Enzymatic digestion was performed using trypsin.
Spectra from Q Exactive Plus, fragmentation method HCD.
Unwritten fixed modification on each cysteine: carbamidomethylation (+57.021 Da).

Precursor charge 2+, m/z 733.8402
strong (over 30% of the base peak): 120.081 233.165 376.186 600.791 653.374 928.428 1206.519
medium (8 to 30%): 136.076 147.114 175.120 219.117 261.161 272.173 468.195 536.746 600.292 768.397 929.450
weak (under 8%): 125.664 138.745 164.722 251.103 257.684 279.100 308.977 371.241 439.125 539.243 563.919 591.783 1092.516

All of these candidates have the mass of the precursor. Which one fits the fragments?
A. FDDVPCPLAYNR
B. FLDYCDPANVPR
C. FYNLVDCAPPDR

The peptide is FLDYCDPANVPR (B). b and y ions matched: 1 for A, 10 for B and 1 for C.

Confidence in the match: 99%
Matched peaks: 120.081 = immonium F | 136.076 = immonium Y | 175.120 = y1 | 233.165 = a2 | 251.103 = internal-DY-CO | 261.161 = b2 | 272.173 = y2 | 279.100 = internal-DY | 371.241 = y3 | 376.186 = b3 | 439.125 = internal-DYC | 539.243 = b4 | 653.374 = y6 | 768.397 = y7 | 928.428 = y8 | 1206.519 = y10